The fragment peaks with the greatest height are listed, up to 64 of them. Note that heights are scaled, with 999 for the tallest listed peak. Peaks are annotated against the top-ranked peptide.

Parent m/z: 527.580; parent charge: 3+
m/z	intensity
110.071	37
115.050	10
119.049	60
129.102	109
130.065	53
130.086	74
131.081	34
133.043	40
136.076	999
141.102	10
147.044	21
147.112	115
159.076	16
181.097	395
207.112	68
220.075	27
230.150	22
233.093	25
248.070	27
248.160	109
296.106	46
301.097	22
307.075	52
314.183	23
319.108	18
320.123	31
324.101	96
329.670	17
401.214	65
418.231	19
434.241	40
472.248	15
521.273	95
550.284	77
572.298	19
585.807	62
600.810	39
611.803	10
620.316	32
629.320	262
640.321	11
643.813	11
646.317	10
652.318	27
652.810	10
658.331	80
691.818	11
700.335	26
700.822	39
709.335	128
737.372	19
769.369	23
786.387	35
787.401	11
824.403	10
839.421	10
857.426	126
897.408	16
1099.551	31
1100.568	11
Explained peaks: 147.112: y1 +K, 248.160: y2 +T, 434.241: y3 +W, 521.273: y4 +S, 658.331: y5 +H, 329.670: y5(2+), 786.387: y6 +Q, 857.426: y7 +A, 550.284: y8(2+) +K(gg), 585.807: y9(2+) +A, 629.320: y10(2+) +S, 709.335: y11(2+) +C(cam), 324.101: b2 +YC(cam), 129.102: y1-18, 130.086: y1-17, 230.150: y2-18, 640.321: y5-18, 769.369: y6-17, 839.421: y7-18, 620.316: y10-18(2+), 700.335: y11-18(2+), 700.822: y11-17(2+), 296.106: a2, 131.081: int. SA-28, 159.076: int. SA, 220.075: int. C(cam)S-28, 248.070: int. C(cam)S, 301.097: int. C(cam)SA-18, 314.183: int. AK(gg), 319.108: int. C(cam)SA, 401.214: int. SAK(gg), 472.248: int. SAK(gg)A, 110.071: imm(H), 133.043: imm(C(cam)), 136.076: imm(Y)
Best candidate: YC(cam)SAK(gg)AQHSWTK
Certainty: 0.99
Modifications: carbamidomethylation on C2 and a diglycine remnant of ubiquitin on K5; Chemical formula: C68H101N21O21S; Monoisotopic mass: 1579.7202 Da; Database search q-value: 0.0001; Order not shown by the fragments: none

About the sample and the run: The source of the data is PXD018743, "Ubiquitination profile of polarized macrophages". The sample material stems from Mus musculus. Sample conditions: material: macrophages; treatment: interleukin-4; extract: K-ε-GG ubiquitin remnant peptide enrichment. Proteolytic enzyme: trypsin. The peptide ions were fragmented by HCD; the mass spectrometer was Q Exactive.